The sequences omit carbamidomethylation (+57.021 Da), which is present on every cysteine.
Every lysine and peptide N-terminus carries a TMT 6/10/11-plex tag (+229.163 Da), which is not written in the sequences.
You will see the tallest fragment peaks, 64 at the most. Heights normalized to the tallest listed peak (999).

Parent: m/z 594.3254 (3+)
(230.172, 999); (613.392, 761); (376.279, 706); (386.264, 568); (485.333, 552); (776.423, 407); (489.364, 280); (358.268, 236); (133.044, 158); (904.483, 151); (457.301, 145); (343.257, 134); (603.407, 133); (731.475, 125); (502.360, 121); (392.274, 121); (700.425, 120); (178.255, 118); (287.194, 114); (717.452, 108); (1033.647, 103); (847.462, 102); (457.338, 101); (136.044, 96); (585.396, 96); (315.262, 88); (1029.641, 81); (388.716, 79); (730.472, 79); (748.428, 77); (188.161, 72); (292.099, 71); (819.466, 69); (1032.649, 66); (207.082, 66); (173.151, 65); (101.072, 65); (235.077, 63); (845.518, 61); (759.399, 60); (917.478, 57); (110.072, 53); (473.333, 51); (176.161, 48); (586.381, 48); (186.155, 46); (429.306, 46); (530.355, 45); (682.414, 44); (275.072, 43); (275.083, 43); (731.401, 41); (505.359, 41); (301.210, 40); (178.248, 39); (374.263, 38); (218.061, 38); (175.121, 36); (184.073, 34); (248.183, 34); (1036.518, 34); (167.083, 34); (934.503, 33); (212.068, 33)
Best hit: GVVQM[Dioxidation]AGCNNLK (confidence 0.90)
Mods: dioxidation on M5 | Monoisotopic mass: 1779.9377 Da | Cleavages seen: 11 of 11 | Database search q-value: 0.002 | Protein's organism: Desulfitobacterium hafniense | Residues the ladder does not order: none
Ions assigned:
376.279 y1 +K
489.364 y2 +L
603.407 y3 +N
717.452 y4 +N
934.503 y6 +GC
287.194 b1 +G
386.264 b2 +V
485.333 b3 +V
613.392 b4 +Q
776.423 b5 +M[Dioxidation]
847.462 b6 +A
904.483 b7 +G
585.396 y3-H2O
586.381 y3-NH3
700.425 y4-NH3
917.478 y6-NH3
759.399 b5-NH3
358.268 a2
457.338 a3
748.428 a5
819.466 a6
207.082 int(M[Dioxidation]A-CO)
218.061 int(GC)
235.077 int(M[Dioxidation]A)
275.083 int(CN)
292.099 int(QM[Dioxidation])
101.072 imm(Q)
133.044 imm(C(cam))
230.172 cleaved tag

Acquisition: The material is from Desulfitobacterium hafniense DCB-2. The digestion used trypsin. MS/MS on Orbitrap Fusion Lumos, fragmentation by HCD.